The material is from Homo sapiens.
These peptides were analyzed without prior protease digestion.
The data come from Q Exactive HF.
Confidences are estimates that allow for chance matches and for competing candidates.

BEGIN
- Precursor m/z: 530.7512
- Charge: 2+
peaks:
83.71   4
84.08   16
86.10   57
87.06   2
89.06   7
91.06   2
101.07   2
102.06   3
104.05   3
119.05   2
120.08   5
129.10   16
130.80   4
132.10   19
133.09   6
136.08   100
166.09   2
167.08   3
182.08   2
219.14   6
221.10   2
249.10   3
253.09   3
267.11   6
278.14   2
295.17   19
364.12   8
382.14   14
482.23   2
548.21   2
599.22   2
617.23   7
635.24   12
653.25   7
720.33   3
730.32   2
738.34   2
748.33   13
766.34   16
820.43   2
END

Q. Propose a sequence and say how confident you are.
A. EHDPSSIYL
Match probability: 99%

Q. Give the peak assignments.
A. {"132.10": "y1 +L", "295.17": "y2 +Y", "267.11": "b2 +EH", "382.14": "b3 +D", "653.25": "b6 +PSS", "766.34": "b7 +I", "249.10": "b2-18", "364.12": "b3-18", "548.21": "b5-18", "635.24": "b6-18", "748.33": "b7-18", "102.06": "a1", "738.34": "a7", "253.09": "internal-HD", "86.10": "L/I immonium", "136.08": "Y immonium"}

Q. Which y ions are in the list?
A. y1 and y2.

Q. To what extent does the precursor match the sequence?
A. The theoretical value, m/z 530.7509, yields a relative error of +0.5 ppm.

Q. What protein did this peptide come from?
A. HEAT repeat-containing protein 5B (HEATR5B, Q9P2D3), residues 754 to 762.

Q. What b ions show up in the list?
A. b2, b3, b6 and b7.